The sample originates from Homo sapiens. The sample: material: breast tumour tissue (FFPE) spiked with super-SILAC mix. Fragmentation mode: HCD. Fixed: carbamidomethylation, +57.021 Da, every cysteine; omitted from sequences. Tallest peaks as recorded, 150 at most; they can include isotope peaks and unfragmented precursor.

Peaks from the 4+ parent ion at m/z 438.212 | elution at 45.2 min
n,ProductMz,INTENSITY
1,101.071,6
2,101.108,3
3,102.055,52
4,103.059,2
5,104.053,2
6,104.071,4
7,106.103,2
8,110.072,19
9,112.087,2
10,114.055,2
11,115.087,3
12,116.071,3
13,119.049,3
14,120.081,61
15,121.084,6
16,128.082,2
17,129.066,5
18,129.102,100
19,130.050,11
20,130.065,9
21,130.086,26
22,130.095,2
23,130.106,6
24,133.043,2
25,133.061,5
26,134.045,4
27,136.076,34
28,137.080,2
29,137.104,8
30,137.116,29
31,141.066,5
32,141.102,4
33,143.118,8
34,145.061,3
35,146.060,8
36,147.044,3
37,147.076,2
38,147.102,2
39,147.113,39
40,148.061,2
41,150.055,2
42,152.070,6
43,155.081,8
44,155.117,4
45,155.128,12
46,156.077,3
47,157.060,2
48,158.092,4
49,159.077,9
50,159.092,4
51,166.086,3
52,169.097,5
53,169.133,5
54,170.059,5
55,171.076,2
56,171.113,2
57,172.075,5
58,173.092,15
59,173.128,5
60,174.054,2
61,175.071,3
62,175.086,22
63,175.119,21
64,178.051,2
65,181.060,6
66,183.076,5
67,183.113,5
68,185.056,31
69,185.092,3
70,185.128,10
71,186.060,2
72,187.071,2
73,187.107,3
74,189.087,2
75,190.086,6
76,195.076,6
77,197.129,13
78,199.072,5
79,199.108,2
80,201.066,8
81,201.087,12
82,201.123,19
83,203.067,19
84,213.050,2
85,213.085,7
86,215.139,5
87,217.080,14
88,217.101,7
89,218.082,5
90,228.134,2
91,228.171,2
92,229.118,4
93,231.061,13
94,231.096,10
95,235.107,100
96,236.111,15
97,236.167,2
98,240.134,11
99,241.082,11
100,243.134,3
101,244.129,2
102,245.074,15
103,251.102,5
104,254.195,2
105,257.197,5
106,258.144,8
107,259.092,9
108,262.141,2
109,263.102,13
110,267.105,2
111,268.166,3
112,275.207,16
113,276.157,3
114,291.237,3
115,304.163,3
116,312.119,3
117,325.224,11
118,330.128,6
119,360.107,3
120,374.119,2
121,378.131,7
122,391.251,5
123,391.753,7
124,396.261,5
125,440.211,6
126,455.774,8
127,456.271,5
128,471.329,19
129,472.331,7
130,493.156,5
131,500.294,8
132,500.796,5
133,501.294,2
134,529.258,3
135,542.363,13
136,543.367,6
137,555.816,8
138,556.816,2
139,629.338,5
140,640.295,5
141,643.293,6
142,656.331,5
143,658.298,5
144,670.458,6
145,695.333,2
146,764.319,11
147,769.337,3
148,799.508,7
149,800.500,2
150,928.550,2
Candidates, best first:
1. DFDDEEAEEKAPVKK (confidence 99%)
PTMs: none
Elemental formula: C75H116N18O30
Explained intensity: 45%
Protein: Nucleophosmin (NPM1, P06748)
Position in protein: 180-194
Order not shown by the fragments: D1-F2, P12-V13
Marked peaks:
- 101.11: Imm-K
- 102.06: Imm-E
- 103.06: Imm-E M+1
- 120.08: Imm-F
- 121.08: Imm-F M+1
- 129.10: y1-H2O
- 130.09: y1-NH3
- 147.11: y1
- 235.11: a2
- 236.11: a2 M+1
- 236.17: y4(2+)
- 257.20: y2-H2O
- 263.10: b2
- 268.17: internal APV
- 275.21: y2
- 312.12: internal EEA-H2O
- 325.22: internal PVK
- 330.13: internal EEA
- 374.12: internal DEE
- 378.13: b3
- 391.25: y7-H2O(2+)
- 396.26: internal KAPV
- 455.77: y8-H2O(2+)
- 456.27: y8-H2O(2+) M+1
- 471.33: y4
- 472.33: y4 M+1
- 493.16: b4
- 500.29: y9(2+)
- 500.80: y9(2+) M+1
- 501.29: y9(2+) M+2
- 542.36: y5
- 543.37: y5 M+1
- 555.82: y10-H2O(2+)
- 629.34: y11(2+)
- 670.46: y6
- 799.51: y7
- 928.55: y8